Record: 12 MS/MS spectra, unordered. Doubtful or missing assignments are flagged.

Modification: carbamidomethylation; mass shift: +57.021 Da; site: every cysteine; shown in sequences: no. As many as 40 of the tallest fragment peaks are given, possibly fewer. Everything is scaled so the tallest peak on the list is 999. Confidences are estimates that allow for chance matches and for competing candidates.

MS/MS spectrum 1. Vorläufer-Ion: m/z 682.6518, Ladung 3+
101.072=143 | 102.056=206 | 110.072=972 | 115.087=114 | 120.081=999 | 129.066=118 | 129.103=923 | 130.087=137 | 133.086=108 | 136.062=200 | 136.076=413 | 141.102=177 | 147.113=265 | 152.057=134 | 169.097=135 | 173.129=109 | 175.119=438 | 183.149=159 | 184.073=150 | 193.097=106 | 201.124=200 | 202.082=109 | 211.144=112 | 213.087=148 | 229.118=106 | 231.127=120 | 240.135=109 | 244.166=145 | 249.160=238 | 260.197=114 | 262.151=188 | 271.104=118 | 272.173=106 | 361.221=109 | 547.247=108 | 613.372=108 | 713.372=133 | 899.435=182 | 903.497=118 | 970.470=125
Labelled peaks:
ion	m/z
y1+ +R	175.119
y2+ +S	262.151
y3+ +V	361.221
y6+ +NTH	713.372
y8+ +GE	899.435
y9+ +A	970.470
imm. E	102.056
imm. H	110.072
Top hit: KHSVASGLS[Phospho]EAGENTHVSR [unlikely] / KHSVAS[Phospho]GLSEAGENTHVSR [unlikely] / KHS[Phospho]VASGLSEAGENTHVSR [unlikely]
Too few site-determining ions to place the modification firmly.
Source protein: non-specific serine/threonine protein kinase (prk-10, Q7RVR5) | Position in protein: 635-653

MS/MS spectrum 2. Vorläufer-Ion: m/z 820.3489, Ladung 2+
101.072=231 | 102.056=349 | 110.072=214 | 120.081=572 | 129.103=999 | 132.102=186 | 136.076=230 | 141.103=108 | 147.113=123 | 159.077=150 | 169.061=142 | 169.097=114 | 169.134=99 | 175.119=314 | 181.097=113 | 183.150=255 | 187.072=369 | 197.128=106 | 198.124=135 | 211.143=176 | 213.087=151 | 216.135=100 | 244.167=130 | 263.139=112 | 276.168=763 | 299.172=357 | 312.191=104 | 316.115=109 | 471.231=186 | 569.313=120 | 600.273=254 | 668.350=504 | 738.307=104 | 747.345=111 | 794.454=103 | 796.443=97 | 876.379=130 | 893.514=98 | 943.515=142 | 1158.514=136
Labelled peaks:
ion	m/z
y1+ +R	175.119
y2+ +T	276.168
y6+	738.307
y10+	1158.514
b2+ +KS	216.135
b2-H2O+	198.124
imm. E	102.056
imm. F	120.081
Top hit: KSS[Phospho]VSSFVSEMDTR [likely] / KS[Phospho]SVSSFVSEMDTR [unlikely]
Too few site-determining ions to place the modification firmly.
Source protein: AMI1 protein (eat-3, Q7SDY4) | Position in protein: 1635-1648

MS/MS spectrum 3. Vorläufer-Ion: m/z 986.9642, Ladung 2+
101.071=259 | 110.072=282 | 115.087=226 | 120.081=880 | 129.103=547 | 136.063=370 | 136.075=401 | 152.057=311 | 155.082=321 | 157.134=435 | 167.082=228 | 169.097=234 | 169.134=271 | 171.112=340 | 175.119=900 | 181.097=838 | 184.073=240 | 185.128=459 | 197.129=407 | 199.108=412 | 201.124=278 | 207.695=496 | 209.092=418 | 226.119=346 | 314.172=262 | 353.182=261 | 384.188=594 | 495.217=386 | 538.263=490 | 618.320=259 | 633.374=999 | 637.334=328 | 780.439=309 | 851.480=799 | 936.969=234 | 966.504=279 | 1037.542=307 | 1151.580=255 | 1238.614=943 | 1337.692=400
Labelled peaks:
ion	m/z
y1+ +R	175.119
y5+	633.374
y6+ +F	780.439
y7+ +A	851.480
y8+ +D	966.504
y9+ +A	1037.542
y10+ +N	1151.580
y11+ +S	1238.614
y12+ +V	1337.692
b2-H3PO4+	155.082
b4-H3PO4+	353.182
b6-H3PO4+	538.263
b7-H3PO4+	637.334
int PT-CO	171.112
int PT-H2O	181.097
int PT	199.108
int PTGQ	384.188
imm. Q	101.071
imm. F	120.081
Top hit: AT[Phospho]PTGQVSNADAFPTLFR [probable] / ATPT[Phospho]GQVSNADAFPTLFR [unlikely]
Too few site-determining ions to place the modification firmly.
Source protein: PUM-HD domain-containing protein (NCU16560, V5IR29) | Position in protein: 255-272 | Residues the ladder does not order: A1-Q6, P14-F17

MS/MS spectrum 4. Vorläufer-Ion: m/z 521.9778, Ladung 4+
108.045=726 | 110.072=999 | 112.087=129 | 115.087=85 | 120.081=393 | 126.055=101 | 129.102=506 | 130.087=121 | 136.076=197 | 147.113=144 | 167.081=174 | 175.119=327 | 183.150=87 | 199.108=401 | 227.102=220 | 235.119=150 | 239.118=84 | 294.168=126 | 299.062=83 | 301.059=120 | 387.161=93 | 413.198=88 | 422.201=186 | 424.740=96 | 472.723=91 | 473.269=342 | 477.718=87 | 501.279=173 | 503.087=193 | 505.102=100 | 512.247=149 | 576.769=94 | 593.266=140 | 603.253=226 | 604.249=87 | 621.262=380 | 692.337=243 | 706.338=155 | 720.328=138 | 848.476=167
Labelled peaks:
ion	m/z
y1+ +R	175.119
b3+ +DRD	387.161
b5+ +FS	621.262
b6+ +V	720.328
y6-H3PO4+	706.338
y7-H3PO4++	422.201
y8-H3PO4++	472.723
b5-H2O+	603.253
a5+	593.266
a6+	692.337
imm. H	110.072
imm. R-NH3	112.087
imm. F	120.081
Top hit: DRDFSVPEPTHSHTHS[Phospho]R [unlikely] / DRDFSVPEPTHS[Phospho]HTHSR [unlikely] / DRDFSVPEPTHSHT[Phospho]HSR [unlikely]
Too few site-determining ions to place the modification firmly.
Source protein: EDC4-like protein pdc1 beta-propeller domain-containing protein (NCU05375, V5IPU5) | Position in protein: 1463-1479

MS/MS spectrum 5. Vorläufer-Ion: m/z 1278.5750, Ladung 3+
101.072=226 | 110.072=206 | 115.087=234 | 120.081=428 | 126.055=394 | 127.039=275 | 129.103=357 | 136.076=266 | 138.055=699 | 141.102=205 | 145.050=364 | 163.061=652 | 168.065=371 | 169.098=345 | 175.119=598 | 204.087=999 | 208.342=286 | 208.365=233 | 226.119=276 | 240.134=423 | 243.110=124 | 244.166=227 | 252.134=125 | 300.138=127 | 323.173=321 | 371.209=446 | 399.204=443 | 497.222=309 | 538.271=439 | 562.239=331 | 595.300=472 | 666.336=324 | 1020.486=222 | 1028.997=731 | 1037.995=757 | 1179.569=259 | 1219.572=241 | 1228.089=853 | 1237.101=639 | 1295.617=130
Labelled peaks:
ion	m/z
y1+ +R	175.119
y4+ +PHE	538.271
y5+ +G	595.300
y6+ +A	666.336
y13+	1295.617
y20++	1037.995
y24++	1237.101
y20-H2O++	1028.997
y23-H2O++	1179.569
y24-H2O++	1228.089
b6-H3PO4+	497.222
a2+	101.072
int PQ	226.119
int NQ	243.110
int PPG	252.134
int PMA	300.138
int PPQ	323.173
int PPGF	399.204
int PMAFD	562.239
imm. H	110.072
imm. F	120.081
imm. Y	136.076
Top hit: GAS[Phospho]PMAFDYNQVPPGFPPQSQIEGAQGTQSAGPHER [unlikely] / GASPMAFDYNQVPPGFPPQS[Phospho]QIEGAQGTQSAGPHER [unlikely]
Too few site-determining ions to place the modification firmly.

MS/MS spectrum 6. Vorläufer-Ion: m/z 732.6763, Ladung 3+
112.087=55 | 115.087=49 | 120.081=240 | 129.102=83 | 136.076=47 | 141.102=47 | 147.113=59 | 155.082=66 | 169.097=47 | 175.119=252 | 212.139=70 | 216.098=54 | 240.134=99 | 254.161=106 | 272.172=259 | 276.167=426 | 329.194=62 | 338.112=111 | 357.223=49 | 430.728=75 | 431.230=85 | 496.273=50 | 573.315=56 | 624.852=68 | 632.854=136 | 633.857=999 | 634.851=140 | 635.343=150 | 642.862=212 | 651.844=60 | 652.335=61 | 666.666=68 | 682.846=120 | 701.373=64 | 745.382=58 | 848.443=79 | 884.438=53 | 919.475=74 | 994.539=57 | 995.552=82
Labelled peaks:
ion	m/z
y1+ +R	175.119
y5+	573.315
y6+ +Q	701.373
y7+ +F	848.443
y8+ +A	919.475
b3+ +S[Phospho]AV	338.112
b3-H3PO4+	240.134
imm. R-NH3	112.087
imm. F	120.081
Top hit: S[Phospho]AVVDENGSPGLAAFQNNGLR [likely] / SAVVDENGS[Phospho]PGLAAFQNNGLR [unlikely]
Too few site-determining ions to place the modification firmly.
Source protein: Spc7 kinetochore protein domain-containing protein (NCU03103, Q7SFZ1) | Position in protein: 573-593

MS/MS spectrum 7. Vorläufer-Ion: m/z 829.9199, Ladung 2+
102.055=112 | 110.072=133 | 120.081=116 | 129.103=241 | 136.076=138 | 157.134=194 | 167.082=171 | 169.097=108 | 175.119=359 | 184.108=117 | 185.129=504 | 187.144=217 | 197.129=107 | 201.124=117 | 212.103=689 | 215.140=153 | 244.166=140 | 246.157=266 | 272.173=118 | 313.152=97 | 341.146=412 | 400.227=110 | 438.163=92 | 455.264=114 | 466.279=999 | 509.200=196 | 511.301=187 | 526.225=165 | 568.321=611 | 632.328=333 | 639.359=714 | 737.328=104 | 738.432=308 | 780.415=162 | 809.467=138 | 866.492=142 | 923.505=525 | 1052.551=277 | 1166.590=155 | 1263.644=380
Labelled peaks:
ion	m/z
y1+ +R	175.119
y2+ +A	246.157
y7+	737.328
b2+ +LA	185.129
y5-H3PO4+	511.301
y6-H3PO4+	568.321
y7-H3PO4+	639.359
y8-H3PO4+	738.432
y9-H3PO4+	809.467
y10-H3PO4+	866.492
y11-H3PO4+	923.505
y12-H3PO4+	1052.551
y13-H3PO4+	1166.590
y14-H3PO4+	1263.644
y14-H3PO4++	632.328
a2+	157.134
int PN-CO	184.108
int PV	197.129
int PN	212.103
int PNE	341.146
int PNEGGA	526.225
imm. E	102.055
Top hit: LAIPNEGGAVAGPVS[Phospho]AR [confident]
Source protein: SAM and PH domain-containing protein (ham-9, Q7S041) | Position in protein: 471-487 | Residues the ladder does not order: L1-A2, I3-V10, A11-S15

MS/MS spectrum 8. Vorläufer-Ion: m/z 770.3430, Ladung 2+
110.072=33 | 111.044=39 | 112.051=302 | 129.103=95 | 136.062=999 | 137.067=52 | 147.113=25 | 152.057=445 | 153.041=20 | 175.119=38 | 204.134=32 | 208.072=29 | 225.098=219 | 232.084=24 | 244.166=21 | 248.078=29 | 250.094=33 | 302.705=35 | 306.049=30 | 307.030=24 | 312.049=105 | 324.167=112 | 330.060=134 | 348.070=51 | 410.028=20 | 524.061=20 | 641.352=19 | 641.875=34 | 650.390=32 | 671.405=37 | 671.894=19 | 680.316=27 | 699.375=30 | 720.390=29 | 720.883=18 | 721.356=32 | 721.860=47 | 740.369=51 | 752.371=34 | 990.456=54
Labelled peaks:
ion	m/z
y1+ +K	147.113
y2+ +G	204.134
y6+	680.316
b2+ +SH	225.098
b3+ +V	324.167
y1-H2O+	129.103
y10-H3PO4+	990.456
precursor-H3PO4++	721.356
imm. H	110.072
precursor-H3PO4++ 13C	721.860
Top hit: SHVKPSGS[Phospho]PSYEGK [likely] / SHVKPS[Phospho]GSPSYEGK [unlikely]
Too few site-determining ions to place the modification firmly.
Source protein: Smr domain-containing protein (NCU04091, Q7RWL8) | Position in protein: 8-21

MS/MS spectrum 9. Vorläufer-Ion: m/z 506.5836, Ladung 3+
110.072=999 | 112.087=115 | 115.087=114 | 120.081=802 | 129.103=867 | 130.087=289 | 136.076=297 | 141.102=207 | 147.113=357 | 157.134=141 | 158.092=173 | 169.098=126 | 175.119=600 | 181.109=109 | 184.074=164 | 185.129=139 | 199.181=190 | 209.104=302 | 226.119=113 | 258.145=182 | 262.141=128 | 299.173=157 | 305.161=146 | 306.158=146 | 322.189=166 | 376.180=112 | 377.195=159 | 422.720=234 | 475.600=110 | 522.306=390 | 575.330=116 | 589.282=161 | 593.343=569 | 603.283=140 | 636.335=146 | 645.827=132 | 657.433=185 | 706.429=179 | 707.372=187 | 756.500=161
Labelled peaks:
ion	m/z
y1+ +R	175.119
y2+ +F	322.189
y4+ +SL	522.306
y5+ +A	593.343
y6+ +L	706.429
y1-NH3+	158.092
y2-NH3+	305.161
y5-H2O+	575.330
b3-H2O+	226.119
imm. R-NH3	112.087
imm. F	120.081
Top hit: GSVTASS[Phospho]AALASLFR [unlikely] / GSVTAS[Phospho]SAALASLFR [unlikely] / GSVT[Phospho]ASSAALASLFR [unlikely] / GS[Phospho]VTASSAALASLFR [unlikely]
Too few site-determining ions to place the modification firmly.
Source protein: Uncharacterized protein (NCU02526, Q7SHT7) | Position in protein: 22-36

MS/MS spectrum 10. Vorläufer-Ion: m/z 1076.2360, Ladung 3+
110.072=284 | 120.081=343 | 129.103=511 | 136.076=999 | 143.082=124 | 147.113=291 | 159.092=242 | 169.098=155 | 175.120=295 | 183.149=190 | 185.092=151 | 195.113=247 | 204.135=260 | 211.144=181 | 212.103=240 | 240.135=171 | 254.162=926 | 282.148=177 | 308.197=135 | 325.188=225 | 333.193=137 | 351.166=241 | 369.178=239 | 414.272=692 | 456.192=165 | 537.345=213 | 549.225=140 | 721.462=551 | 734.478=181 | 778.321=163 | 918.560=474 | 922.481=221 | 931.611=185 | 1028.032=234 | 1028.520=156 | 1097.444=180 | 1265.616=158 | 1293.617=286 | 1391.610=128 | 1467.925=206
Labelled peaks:
ion	m/z
y1+ +K	147.113
y2+ +G	204.135
y4+ +PL	414.272
y7+ +PPL	721.462
y9+ +PL	931.611
y14+	1467.925
y14++	734.478
y18++	918.560
b2+ +RP	254.162
b4+ +S[Phospho]Q	549.225
b7+ +SAA	778.321
b12+	1391.610
y1-H2O+	129.103
b10-H2O+	1097.444
b12-H3PO4+	1293.617
int AA	143.082
int PI-CO	183.149
int PS	185.092
int PP	195.113
int PI	211.144
int PPS	282.148
int PPI	308.197
int PPSS	369.178
int PPITK	537.345
imm. Y	136.076
Top hit: RPS[Phospho]QSAASYSLYPPSSPPITKPLPPLPLGK [possible] / RPSQS[Phospho]AASYSLYPPSSPPITKPLPPLPLGK [unlikely] / RPSQSAAS[Phospho]YSLYPPSSPPITKPLPPLPLGK [unlikely]
Too few site-determining ions to place the modification firmly.
Source protein: WD40 repeat-like protein (NCU05493, Q7S6U6) | Position in protein: 129-158

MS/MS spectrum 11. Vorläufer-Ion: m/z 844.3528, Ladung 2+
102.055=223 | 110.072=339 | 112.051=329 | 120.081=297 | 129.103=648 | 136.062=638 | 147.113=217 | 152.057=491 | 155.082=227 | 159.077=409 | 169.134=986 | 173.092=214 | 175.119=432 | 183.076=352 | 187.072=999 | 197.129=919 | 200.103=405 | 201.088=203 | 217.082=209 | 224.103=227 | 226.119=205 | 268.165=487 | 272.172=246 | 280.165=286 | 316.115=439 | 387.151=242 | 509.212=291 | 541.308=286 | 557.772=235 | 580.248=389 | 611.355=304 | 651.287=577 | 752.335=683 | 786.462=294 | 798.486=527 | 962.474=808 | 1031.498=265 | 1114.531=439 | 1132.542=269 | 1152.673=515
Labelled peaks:
ion	m/z
y1+ +R	175.119
y4+ +SSC	509.212
y5+ +A	580.248
y6+ +A	651.287
y7+ +T	752.335
y9+ +PL	962.474
b2+ +GE	187.072
b3+ +E	316.115
b4+ +A	387.151
y10-H3PO4+	1031.498
y11-H3PO4+	1132.542
a2+	159.077
imm. E	102.055
Top hit: GEEAATS[Phospho]PLTAASSCR [probable]
Source protein: Uncharacterized protein (NCU01781, Q1K5P8) | Position in protein: 467-482 | Residues the ladder does not order: G1-E2, A5-S7, P8-L9, S13-C15

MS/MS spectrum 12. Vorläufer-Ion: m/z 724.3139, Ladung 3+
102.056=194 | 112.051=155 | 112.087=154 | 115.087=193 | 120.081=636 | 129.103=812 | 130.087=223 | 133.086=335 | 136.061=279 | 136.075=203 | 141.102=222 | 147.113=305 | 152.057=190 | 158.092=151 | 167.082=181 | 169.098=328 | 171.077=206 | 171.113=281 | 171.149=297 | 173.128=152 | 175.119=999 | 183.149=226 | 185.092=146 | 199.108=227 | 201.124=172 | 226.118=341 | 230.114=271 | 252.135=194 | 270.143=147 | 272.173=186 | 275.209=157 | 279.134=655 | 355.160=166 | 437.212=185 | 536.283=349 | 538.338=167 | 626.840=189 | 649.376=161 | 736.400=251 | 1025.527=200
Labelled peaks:
ion	m/z
y1+ +R	175.119
y3+ +FD	437.212
y4+ +V	536.283
y6+ +SI	736.400
y9+ +STT	1025.527
y1-NH3+	158.092
imm. E	102.056
imm. R-NH3	112.087
imm. F	120.081
Top hit: S[Phospho]MSQETDSTVSTTSIVFDR [unlikely] / SMS[Phospho]QETDSTVSTTSIVFDR [unlikely] / SMSQETDS[Phospho]TVSTTSIVFDR [unlikely] / SMSQETDST[Phospho]VSTTSIVFDR [unlikely]
Too few site-determining ions to place the modification firmly.

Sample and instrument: Sample source (organism): Neurospora crassa. The proteins underwent trypsin digestion. MS used: Q Exactive.